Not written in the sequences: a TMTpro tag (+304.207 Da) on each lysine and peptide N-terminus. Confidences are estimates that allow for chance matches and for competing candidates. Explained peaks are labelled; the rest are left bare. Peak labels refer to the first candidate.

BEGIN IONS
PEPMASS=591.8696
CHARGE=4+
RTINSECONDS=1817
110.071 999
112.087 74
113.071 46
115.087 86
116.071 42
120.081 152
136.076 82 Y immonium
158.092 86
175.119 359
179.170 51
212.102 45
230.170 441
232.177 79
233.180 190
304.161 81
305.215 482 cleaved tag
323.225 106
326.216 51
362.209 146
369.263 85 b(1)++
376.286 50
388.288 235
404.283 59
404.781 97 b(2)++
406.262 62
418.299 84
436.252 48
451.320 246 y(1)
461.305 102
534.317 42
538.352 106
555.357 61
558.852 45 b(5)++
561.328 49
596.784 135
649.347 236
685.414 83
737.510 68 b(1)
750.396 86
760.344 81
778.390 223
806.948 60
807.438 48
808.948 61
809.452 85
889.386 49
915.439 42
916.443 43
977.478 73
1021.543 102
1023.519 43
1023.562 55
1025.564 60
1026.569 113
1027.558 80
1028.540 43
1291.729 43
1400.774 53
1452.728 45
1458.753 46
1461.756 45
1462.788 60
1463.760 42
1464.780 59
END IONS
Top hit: KAPPNYAMKK
Est. probability: 90%
PTMs: only the fixed ones; Elemental formula: C84[13C]28H186N18[15N]8O25S; Error: -0.5 ppm; Intensity explained: 15%; Source protein: RNA polymerase-associated protein RTF1 homolog (RTF1, Q92541); Protein positions: 504-513

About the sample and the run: Organism(s): Homo sapiens. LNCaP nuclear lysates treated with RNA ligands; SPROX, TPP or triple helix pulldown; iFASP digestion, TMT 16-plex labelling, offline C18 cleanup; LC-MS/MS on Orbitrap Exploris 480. Recorded for this sample: strain: LNCaP; material: nuclear lysate. Protease used: trypsin. Tandem mass spectra were obtained on Orbitrap Exploris 480 by means of HCD fragmentation.